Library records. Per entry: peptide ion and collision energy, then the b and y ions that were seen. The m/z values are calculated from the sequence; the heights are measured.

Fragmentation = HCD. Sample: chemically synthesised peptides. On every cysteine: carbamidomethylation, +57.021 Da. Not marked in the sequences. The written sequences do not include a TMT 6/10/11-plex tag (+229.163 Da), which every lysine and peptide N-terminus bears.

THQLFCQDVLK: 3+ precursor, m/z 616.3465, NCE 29
245.184, 1.00 [y_2 2+]; 298.671, 87.01 [b_3 2+]; 331.218, 3.00 [b_1]; 355.213, 79.98 [b_4 2+]
376.276, 60.99 [y_1]; 416.260, 2.00 [y_5 2+]; 428.748, 32.01 [b_5 2+]; 468.277, 23.00 [b_2]
489.360, 100.00 [y_2]; 496.276, 7.00 [y_6 2+]; 508.763, 25.00 [b_6 2+]; 569.810, 2.00 [y_7 2+]
572.792, 16.00 [b_7 2+]; 588.428, 35.01 [y_3]; 596.335, 24.00 [b_3]; 630.306, 93.02 [b_8 2+]
679.840, 14.00 [b_9 2+]; 703.455, 37.01 [y_4]; 709.419, 25.00 [b_4]; 736.382, 2.00 [b_10 2+]
831.514, 17.00 [y_5]; 856.488, 18.01 [b_5]; 991.544, 13.00 [y_6]; 1016.518, 3.00 [b_6]
1138.613, 5.00 [y_7]

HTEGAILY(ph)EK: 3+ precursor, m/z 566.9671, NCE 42
184.118, 2.00 [b_1 2+]; 234.642, 4.00 [b_2 2+]; 299.163, 8.00 [b_3 2+]; 327.674, 68.99 [b_4 2+]
363.193, 30.00 [b_5 2+]; 367.229, 27.00 [b_1]; 376.276, 66.02 [y_1]; 431.220, 13.00 [y_4 2+]
468.277, 10.00 [b_2]; 505.318, 64.99 [y_2]; 597.319, 15.00 [b_3]; 654.341, 54.98 [b_4]
725.378, 100.00 [b_5]; 748.348, 58.98 [y_3]; 838.462, 17.00 [b_6]; 861.432, 25.00 [y_4]
974.516, 4.00 [y_5]

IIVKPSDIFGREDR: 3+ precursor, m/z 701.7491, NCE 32
175.119, 100.00 [y_1]; 290.146, 23.00 [y_2]; 343.254, 18.99 [b_1]; 446.735, 34.01 [y_7 2+]
456.338, 8.00 [b_2]; 456.836, 18.01 [b_4 2+]; 555.407, 5.00 [b_3]; 596.291, 2.00 [y_10 2+]
606.392, 34.01 [b_7 2+]; 662.934, 4.00 [b_8 2+]; 736.468, 2.00 [b_9 2+]; 824.454, 4.00 [y_12 2+]
843.029, 4.00 [b_11 2+]; 880.996, 6.00 [y_13 2+]; 892.464, 5.00 [y_7]; 907.551, 11.00 [b_12 2+]
912.665, 3.00 [b_4]; 965.064, 70.02 [b_13 2+]; 1211.776, 5.00 [b_7]

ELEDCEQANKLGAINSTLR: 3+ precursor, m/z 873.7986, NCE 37
175.119, 100.00 [y_1]; 288.203, 13.05 [y_2]; 359.213, 97.80 [b_1]; 389.251, 8.70 [y_3]
472.297, 41.31 [b_2]; 476.283, 15.22 [y_4]; 590.326, 21.74 [y_5]; 601.339, 41.31 [b_3]
651.409, 17.40 [y_10 2+]; 703.410, 15.22 [y_6]; 708.430, 17.40 [y_11 2+]; 716.366, 89.11 [b_4]
743.949, 15.22 [y_12 2+]; 774.447, 10.87 [y_7]; 807.978, 21.74 [y_13 2+]; 831.468, 60.89 [y_8]
838.422, 43.48 [b_10 2+]; 872.499, 6.52 [y_14 2+]; 876.397, 17.40 [b_5]; 894.964, 21.74 [b_11 2+]
923.474, 17.40 [b_12 2+]; 944.552, 32.62 [y_9]; 952.515, 41.31 [y_15 2+]; 958.993, 21.74 [b_13 2+]
1005.440, 23.91 [b_6]; 1010.028, 10.87 [y_16 2+]; 1015.535, 8.70 [b_14 2+]; 1072.557, 8.70 [b_15 2+]
1074.549, 10.87 [y_17 2+]; 1116.073, 2.17 [b_16 2+]; 1131.092, 15.22 [y_18 2+]; 1133.498, 13.05 [b_7]
1166.596, 4.35 [b_17 2+]; 1204.535, 8.70 [b_8]; 1223.138, 21.74 [b_18 2+]; 1301.810, 4.35 [y_10]
1318.578, 6.52 [b_9]; 1415.853, 4.35 [y_11]; 1486.890, 4.35 [y_12]

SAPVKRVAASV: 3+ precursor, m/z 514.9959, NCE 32
118.086, 26.83 [y_1]; 205.118, 100.00 [y_2]; 276.155, 9.76 [y_3]; 317.202, 24.39 [b_1]
347.193, 3.66 [y_4]; 388.239, 47.56 [b_2]; 471.313, 46.34 [b_5 2+]; 480.314, 7.32 [y_7 2+]
549.363, 6.10 [b_6 2+]; 578.374, 32.94 [y_9 2+]; 584.361, 3.66 [b_4]; 602.362, 3.66 [y_6]
613.893, 25.61 [y_10 2+]; 634.416, 3.66 [b_8 2+]; 669.935, 6.10 [b_9 2+]; 713.451, 7.32 [b_10 2+]

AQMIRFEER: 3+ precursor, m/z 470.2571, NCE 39
175.119, 77.00 [y_1]; 290.640, 3.00 [y_4 2+]; 301.207, 22.00 [b_1]; 304.162, 79.00 [y_2]
368.690, 3.00 [y_5 2+]; 415.249, 27.00 [b_5 2+]; 425.233, 4.00 [y_6 2+]; 429.266, 100.00 [b_2]
433.204, 15.00 [y_3]; 488.784, 7.00 [b_6 2+]; 490.753, 5.00 [y_7 2+]; 553.305, 40.99 [b_7 2+]
554.782, 8.00 [y_8 2+]; 560.306, 58.01 [b_3]; 580.273, 45.00 [y_4]; 617.826, 22.00 [b_8 2+]
673.390, 10.00 [b_4]